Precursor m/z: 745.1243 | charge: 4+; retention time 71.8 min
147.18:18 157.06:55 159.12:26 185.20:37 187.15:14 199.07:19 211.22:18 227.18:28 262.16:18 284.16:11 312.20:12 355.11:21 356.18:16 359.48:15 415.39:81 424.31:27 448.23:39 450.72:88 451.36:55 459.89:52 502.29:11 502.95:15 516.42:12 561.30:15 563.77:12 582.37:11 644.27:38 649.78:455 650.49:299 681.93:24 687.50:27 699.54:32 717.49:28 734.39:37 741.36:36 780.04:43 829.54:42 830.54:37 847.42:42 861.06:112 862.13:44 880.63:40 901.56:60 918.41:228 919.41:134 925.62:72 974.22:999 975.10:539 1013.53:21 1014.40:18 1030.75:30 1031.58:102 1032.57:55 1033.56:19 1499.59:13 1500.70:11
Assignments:
- y3 +WDK, 448.23
- y15²⁺, 861.06
- y16²⁺ +E, 925.62
- y17²⁺ +P, 974.22
- y17³⁺, 649.78
- y18²⁺ +I, 1030.75
- b2 +AI, 185.20
- b8, 847.42
- b8²⁺, 424.31
- b9 +A, 918.41
- b9²⁺, 459.89
- b10 +I, 1031.58
- b8-H2O, 829.54
- b8-H2O²⁺, 415.39
- b9-NH3, 901.56
- b9-H2O²⁺, 450.72
- b10-H2O, 1013.53
- b14-H2O²⁺, 699.54
- a2, 157.06
- imm W, 159.12
- b9 M+1, 919.41
- b10 M+1, 1032.57
Sequence: AIGKDNFTAIPEGTNGVEERMSVIWDK
Reliability: high
Alternatives: none in contention
Modifications: none; Formula: C130H205N35O43S; Monoisotopic mass: 2976.4651 Da; Explained intensity: 64%; Source protein: Dihydropyrimidinase-related protein 3 (Dpysl3, Q62188); Residues: 342-368; Precursor neutral mass: 2976.468 Da; Order not fixed by the main ion series: A1-I2, G3-T8, G13-I24, W25-K27

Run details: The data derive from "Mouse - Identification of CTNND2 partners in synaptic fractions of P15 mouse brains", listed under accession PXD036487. The specimen is from Mus musculus. Brain subcellular fractionation gave CHAPS-solubilised synaptic membranes; co-IP used anti-CTNND2 or IgG cross-linked to protein G magnetic beads; on-bead trypsin/LysC digestion; C18 StageTip desalting; LC-MS/MS on an Orbitrap Fusion. Sample details: strain: Swiss; material: brain synaptic membrane fraction; time: postnatal day 15. Protein cleavage by trypsin. Fragmentation: HCD; instrument: Orbitrap Fusion. Fragment masses are of low resolution, good to about 0.5 m/z.